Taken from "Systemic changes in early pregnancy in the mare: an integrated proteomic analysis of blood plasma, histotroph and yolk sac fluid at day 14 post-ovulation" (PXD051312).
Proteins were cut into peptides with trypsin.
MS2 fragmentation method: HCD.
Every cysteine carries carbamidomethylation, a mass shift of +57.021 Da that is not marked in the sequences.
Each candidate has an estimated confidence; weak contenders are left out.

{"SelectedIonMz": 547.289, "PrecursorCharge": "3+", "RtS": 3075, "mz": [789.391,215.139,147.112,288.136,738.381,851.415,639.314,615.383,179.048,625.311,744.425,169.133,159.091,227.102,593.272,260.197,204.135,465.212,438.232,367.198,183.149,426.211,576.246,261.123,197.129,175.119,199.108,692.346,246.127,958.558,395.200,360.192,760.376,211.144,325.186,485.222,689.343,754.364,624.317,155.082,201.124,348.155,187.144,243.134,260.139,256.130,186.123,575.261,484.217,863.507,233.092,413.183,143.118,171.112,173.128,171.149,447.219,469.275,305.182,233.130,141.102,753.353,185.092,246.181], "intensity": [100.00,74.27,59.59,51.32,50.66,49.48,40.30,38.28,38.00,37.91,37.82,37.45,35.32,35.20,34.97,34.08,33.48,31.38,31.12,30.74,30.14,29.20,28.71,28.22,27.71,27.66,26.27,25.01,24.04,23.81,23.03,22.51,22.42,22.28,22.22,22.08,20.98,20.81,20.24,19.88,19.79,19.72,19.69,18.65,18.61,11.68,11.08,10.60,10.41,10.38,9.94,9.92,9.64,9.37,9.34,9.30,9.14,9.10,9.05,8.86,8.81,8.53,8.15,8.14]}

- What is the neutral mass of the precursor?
  That works out to 1638.845 Da: (m/z − 1.00728) × 3.

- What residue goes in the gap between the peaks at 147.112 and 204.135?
  Difference 57.023, in line with glycine (G) (residue mass 57.021).

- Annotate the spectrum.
  y(1) 147.112; y(2)-H2O 186.123; y(2) 204.135; y(5)-H2O^2+ 288.136; y(3) 305.182; int(PVQ) 325.186; int(YSP) 348.155; int(PYV) 360.192; y(7)^2+ 395.200; y(4) 465.212; y(5)-H2O 575.261; y(5)-NH3 576.246; y(5) 593.272; b(5) 639.314; y(6) 692.346; b(6) 738.381; y(7) 789.391

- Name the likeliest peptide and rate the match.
  KYSPYVLPVQCTGK - secure

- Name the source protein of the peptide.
  Sodium/potassium-transporting ATPase subunit beta (ATP1B1, F6PN44), residues 203 to 216 (not unique: other genes encoding it, 3).

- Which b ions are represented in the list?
  b5 and b6.

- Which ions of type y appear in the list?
  y1, y2, y3, y4, y5, y6 and y7.

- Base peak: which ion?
  The peak at m/z 789.391 is assigned to y(7), which represents the last 7 residues (PVQCTGK), charge 1+.